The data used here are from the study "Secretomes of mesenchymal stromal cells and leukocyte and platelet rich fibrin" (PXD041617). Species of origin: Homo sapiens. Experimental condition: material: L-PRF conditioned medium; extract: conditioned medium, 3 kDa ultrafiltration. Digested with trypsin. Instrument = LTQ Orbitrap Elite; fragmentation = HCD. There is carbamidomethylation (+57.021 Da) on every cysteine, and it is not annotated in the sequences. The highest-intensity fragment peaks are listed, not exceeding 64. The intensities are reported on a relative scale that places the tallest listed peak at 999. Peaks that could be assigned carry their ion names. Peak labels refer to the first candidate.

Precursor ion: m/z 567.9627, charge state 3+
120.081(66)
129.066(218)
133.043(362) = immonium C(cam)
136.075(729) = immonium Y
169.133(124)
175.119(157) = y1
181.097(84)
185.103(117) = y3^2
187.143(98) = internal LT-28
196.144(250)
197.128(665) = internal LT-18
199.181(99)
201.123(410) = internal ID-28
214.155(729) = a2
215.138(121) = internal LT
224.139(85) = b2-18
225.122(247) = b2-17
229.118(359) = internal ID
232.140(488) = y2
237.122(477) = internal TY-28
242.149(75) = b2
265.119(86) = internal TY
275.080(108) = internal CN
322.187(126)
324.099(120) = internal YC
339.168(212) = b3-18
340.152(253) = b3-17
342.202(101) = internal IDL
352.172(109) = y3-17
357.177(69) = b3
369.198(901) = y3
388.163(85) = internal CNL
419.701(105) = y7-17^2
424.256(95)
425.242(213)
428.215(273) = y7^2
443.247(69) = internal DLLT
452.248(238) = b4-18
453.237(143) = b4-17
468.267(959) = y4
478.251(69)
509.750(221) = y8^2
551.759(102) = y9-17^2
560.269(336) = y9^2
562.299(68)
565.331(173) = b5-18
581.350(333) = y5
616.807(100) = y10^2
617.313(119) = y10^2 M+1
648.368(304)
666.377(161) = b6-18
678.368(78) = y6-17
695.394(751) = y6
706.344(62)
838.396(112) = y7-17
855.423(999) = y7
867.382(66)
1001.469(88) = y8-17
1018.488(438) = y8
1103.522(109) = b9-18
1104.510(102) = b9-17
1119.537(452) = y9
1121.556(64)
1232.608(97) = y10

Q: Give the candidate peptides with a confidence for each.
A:
1) QIDLLTYCNLVHGR (0.99)

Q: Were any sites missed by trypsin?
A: No site was missed.

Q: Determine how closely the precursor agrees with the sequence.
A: Calc. m/z 567.9629, error -0.3 ppm.